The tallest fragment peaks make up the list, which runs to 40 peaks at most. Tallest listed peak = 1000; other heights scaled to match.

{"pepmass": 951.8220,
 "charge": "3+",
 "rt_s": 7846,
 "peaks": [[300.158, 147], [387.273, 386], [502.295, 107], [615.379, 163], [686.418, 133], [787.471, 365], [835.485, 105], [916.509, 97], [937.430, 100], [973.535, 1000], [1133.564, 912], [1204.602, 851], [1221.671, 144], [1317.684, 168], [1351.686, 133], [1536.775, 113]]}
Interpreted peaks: 387.273 = y3 +LVR, 502.295 = y4 +D, 615.379 = y5 +L, 686.418 = y6 +A, 787.471 = y7 +T, 916.509 = y8 +E, 973.535 = y9 +G, 1133.564 = y10 +C[Carbamidomethyl], 1204.602 = y11 +A, 1317.684 = y12 +L, 835.485 = b7, 1221.671 = b11, 1536.775 = b14 +EGE, 300.158 = internal GEL
Best hit: LPNLFHLATDVEGELAC[Carbamidomethyl]GETALDLVR
Est. probability: 90%
Molecular formula: C125H201N33O41S; Calculated monoisotopic mass: 2852.4378 Da; Mass error: +2.2 ppm; Share of listed intensity explained: 95%; Bonds covered: 12 of 25; Measured neutral mass: 2852.444 Da; Residues whose order the peaks leave open: L1-L7, A8-V11, E12-E14, L24-R26

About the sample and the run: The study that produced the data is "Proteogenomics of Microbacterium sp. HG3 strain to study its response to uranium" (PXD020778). The sample derives from Microbacterium sp. Sample details: strain: HG3. Protein digestion was performed with trypsin. Acquisition instrument: Q Exactive HF.